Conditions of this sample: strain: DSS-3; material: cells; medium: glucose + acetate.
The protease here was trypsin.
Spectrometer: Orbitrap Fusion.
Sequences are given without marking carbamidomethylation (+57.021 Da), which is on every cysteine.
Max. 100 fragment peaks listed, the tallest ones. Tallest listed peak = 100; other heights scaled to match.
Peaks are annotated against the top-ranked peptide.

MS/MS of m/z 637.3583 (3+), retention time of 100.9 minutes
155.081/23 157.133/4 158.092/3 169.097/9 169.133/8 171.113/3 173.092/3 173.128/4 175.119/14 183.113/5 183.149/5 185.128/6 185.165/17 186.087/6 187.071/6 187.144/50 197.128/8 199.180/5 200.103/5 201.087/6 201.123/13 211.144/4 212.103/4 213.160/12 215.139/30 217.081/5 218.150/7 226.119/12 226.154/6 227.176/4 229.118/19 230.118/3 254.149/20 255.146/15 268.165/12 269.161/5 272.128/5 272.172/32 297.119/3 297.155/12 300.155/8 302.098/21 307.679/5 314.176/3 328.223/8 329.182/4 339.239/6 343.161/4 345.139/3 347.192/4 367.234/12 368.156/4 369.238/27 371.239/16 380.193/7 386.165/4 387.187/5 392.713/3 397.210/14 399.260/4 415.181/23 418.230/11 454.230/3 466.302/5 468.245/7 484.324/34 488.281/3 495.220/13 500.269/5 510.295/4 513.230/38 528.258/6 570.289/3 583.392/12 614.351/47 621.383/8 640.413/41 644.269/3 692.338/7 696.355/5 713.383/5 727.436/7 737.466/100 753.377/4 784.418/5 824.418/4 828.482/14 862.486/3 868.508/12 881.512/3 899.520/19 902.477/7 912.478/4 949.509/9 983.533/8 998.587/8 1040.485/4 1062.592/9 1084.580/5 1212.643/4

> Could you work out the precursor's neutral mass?
1909.053 Da, calculated as (m/z − 1.00728) × 3.

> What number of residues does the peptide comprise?
19 residues in total.

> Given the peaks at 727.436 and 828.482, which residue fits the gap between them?
The residue matching the gap of 101.046 is threonine (T), residue mass 101.048.

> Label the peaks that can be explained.
* 187.14 = a2
* 614.35 = y6
* 215.14 = b2
* 899.52 = y9
* 828.48 = y8
* 397.21 = internal-PVAE
* 201.12 = y2-NH3
* 268.17 = internal-PVA
* 418.23 = y4
* 998.59 = y10
* 197.13 = b2-H2O
* 328.22 = b3
* 468.25 = internal-PVAEA
* 218.15 = y2
* 727.44 = y7
* 713.38 = b7
* 307.68 = y6(2+)
* 696.36 = b7-NH3
* 500.27 = y5-NH3
* 784.42 = b8
* 347.19 = y3
* 329.18 = y3-H2O
* 399.26 = b4
* 510.30 = b5-H2O
* 912.48 = b9
* 386.17 = internal-AEAN
* 881.51 = y9-H2O

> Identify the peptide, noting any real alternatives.
1. TLLAEANAQVATLPVAEAK [0.99]
Probably mixed in: IDADLPAGATDMPGVIVPR, charge 3, m/z 636.67; its peaks: y1 175.12, b2 229.12, y2 272.17, b3 300.16, y3 371.24, b4 415.18, y4 484.32, y5 583.39, y6 640.41, y7 737.47, b8 753.38, b9 824.42, y8 868.51, y9 983.53, b11 1040.49, y10 1084.58, y12 1212.64